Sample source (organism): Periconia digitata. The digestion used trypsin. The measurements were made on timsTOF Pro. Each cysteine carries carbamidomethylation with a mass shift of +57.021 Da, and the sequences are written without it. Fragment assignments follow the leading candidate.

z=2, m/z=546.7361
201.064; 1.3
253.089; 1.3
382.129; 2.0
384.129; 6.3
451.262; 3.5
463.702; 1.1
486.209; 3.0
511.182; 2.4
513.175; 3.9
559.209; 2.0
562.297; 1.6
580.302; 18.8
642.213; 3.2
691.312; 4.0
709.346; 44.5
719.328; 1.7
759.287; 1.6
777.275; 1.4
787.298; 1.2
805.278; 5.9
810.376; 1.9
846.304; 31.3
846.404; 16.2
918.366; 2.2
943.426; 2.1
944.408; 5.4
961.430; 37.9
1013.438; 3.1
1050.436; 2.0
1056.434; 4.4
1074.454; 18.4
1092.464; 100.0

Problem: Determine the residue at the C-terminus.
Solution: Arginine (R)

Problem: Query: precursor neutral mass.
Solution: Using (m/z − 1.00728) × 2, the mass is 1091.458 Da.

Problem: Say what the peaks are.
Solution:
* 451.262 = y3 +YLR
* 580.302 = y4 +E
* 709.346 = y5 +E
* 846.404 = y6 +H
* 961.430 = y7 +D
* 384.129 = b3 +MDH
* 513.175 = b4 +E
* 642.213 = b5 +E
* 805.278 = b6 +Y
* 918.366 = b7 +L
* 562.297 = y4-H2O
* 943.426 = y7-H2O
* 944.408 = y7-NH3
* 1092.464 = prec
* 253.089 = int DH
* 559.209 = int HEEY

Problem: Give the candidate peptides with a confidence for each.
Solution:
1. MDHEEYLR | almost certain, 99%

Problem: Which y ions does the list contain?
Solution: y3, y4, y5, y6 and y7.